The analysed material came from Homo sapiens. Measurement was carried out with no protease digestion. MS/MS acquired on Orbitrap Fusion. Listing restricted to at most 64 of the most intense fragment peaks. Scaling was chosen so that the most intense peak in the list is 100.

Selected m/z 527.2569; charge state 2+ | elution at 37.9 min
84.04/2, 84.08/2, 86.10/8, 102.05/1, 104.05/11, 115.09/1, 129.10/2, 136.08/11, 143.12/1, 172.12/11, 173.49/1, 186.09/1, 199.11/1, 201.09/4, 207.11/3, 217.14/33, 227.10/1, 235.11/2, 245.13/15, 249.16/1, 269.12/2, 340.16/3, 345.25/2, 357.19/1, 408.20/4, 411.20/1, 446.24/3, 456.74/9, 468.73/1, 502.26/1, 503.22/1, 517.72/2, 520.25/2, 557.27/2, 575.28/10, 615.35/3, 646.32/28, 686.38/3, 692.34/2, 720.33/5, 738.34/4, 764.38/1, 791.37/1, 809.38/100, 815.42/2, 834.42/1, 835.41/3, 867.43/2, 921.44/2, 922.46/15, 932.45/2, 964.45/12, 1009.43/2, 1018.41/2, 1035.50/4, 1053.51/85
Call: MLYAERAEA (confident, 99%)
Mods: none | Formula: C45H72N12O15S | Theoretical neutral mass: 1052.4961 Da | Error: +3.0 ppm | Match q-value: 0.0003
Marked peaks:
immonium E-18: 84.04
immonium L/I: 86.10
immonium E: 102.05
immonium M: 104.05
immonium Y: 136.08
y2-18: 201.09
YA-28 internal: 207.11
a2: 217.14
YA internal: 235.11
b2: 245.13
AER internal: 357.19
b3: 408.20
y4: 446.24
YAER internal: 520.25
y5-18: 557.27
y5: 575.28
y6: 646.32
b6: 764.38
y7-18: 791.37
y7: 809.38
b7: 835.41
y8: 922.46
b8: 964.45
prec: 1053.51